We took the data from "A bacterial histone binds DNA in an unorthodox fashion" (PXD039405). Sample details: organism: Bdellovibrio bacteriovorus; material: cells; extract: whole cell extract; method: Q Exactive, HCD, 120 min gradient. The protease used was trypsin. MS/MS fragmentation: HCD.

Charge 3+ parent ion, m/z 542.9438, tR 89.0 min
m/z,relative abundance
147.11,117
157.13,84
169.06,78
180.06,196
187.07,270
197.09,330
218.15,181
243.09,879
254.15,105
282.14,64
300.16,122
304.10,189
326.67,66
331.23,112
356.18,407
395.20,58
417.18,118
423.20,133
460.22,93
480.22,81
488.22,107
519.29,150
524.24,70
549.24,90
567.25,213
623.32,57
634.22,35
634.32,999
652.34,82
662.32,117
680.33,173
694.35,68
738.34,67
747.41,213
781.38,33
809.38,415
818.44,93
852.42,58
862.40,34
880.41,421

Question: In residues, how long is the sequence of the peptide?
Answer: It contains 16 residues.

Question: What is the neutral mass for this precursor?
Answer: 1625.810 Da; that is (m/z − 1.00728) times 3.

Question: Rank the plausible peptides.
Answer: ADVHGSLEAIN(+0.98)GMLAK [0.99]

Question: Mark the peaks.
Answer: 147.11 [y1], 169.06 [b2-18], 187.07 [b2], 218.15 [y2], 300.16 [AIN(+0.98) internal], 304.10 [N(+0.98)GM internal], 331.23 [y3], 395.20 [a4], 417.18 [IN(+0.98)GM internal], 423.20 [b4], 480.22 [b5], 519.29 [y5], 549.24 [b6-18], 567.25 [b6], 634.32 [y6], 652.34 [a7], 662.32 [b7-18], 680.33 [b7], 747.41 [y7], 781.38 [a8], 809.38 [b8], 818.44 [y8], 852.42 [a9], 862.40 [b9-18], 880.41 [b9]

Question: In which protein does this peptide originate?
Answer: Translation initiation factor IF-2 (infB, Q6MMS6, Bdellovibrio bacteriovorus), residues 776 to 791.